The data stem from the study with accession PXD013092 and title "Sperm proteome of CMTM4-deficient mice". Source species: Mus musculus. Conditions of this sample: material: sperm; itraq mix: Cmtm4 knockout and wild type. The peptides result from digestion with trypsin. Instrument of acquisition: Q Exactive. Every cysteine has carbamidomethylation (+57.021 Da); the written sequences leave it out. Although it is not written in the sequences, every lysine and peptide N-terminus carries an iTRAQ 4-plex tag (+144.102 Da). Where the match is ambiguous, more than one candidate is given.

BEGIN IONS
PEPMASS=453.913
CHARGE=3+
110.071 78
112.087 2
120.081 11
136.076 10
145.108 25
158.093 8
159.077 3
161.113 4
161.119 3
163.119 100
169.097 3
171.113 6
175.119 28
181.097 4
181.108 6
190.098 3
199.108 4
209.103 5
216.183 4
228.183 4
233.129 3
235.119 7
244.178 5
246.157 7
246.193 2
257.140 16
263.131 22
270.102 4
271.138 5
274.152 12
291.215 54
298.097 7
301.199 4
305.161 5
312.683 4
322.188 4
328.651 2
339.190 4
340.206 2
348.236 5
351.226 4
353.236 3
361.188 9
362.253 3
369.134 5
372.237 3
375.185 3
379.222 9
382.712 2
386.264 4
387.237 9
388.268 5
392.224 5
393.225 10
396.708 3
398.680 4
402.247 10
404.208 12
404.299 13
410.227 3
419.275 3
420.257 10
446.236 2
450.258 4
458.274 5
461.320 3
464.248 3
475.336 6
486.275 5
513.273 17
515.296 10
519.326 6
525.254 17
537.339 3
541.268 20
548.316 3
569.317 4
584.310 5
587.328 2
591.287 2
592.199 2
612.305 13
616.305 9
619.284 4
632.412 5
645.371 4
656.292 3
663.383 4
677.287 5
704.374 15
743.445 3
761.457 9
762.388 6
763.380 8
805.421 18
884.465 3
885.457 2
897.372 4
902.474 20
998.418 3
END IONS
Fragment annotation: y(1) +K = 291.215, y(2) +L = 404.299, y(3) +A = 475.336, b(2) +GH = 339.190, b(3) +A = 410.227, b(4) +D = 525.254, b(4) 2+ = 263.131, b(5) +M = 656.292, b(5) 2+ = 328.651, b(7)-H2O 2+ = 398.680, Imm-H = 110.071, whole tag = 145.108
Proposed sequence: GHADMASAALK (prob. 99%)
Mods: only the fixed ones | Chemical formula: C52[13C]6H98N16[15N]2O17S | Monoisotopic mass: 1358.7220 Da | Bond coverage: 7 of 10 | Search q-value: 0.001 | Species: Mus musculus | Order taken from the database: G1-H2, A6-A8